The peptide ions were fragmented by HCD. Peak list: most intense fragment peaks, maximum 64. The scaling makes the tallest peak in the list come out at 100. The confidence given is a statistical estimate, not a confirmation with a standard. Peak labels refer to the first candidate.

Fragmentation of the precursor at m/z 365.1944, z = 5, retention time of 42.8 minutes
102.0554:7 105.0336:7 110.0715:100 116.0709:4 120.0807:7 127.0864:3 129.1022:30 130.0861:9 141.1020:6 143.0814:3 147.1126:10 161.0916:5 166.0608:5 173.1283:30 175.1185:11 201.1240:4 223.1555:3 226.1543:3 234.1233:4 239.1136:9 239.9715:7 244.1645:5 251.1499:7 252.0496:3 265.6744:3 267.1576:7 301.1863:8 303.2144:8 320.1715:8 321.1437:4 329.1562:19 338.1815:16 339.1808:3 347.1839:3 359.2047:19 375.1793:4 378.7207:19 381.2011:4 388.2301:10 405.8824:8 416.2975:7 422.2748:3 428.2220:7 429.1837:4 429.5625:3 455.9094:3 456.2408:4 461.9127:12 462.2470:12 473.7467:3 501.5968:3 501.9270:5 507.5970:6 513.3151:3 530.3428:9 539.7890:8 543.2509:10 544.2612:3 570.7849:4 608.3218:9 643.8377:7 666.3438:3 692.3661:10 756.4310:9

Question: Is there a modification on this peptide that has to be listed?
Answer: None to report.

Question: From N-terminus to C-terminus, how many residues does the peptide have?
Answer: Residues: 16.

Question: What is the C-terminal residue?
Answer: K = lysine.

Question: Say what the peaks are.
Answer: 147.1126 -> y1 | 244.1645 -> y2 | 301.1863 -> y3 | 539.7890 -> y9^2 | 608.3218 -> y10^2 | 405.8824 -> y10^3 | 643.8377 -> y11^2 | 429.5625 -> y11^3 | 692.3661 -> y12^2 | 461.9127 -> y12^3 | 507.5970 -> y13^3 | 462.2470 -> b12^3 | 129.1022 -> y1-H2O | 130.0861 -> y1-NH3 | 226.1543 -> y2-H2O | 161.0916 -> a2 | 456.2408 -> p^4 | 320.1715 -> internal-SLH-H2O | 338.1815 -> internal-SLH | 110.0715 -> imm(H)

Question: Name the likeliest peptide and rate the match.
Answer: TSLHPAHQDRLQHGPK (very high)

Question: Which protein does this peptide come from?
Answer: Semenogelin-2 (SEMG2, Q02383), residues 236 to 251.

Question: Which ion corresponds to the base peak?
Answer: m/z 110.0715 represents imm(H), namely the immonium ion of histidine.

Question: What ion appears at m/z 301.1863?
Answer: The m/z 301.1863 peak is y3, meaning the last 3 residues (GPK), charge 1+.

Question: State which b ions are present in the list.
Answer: b12.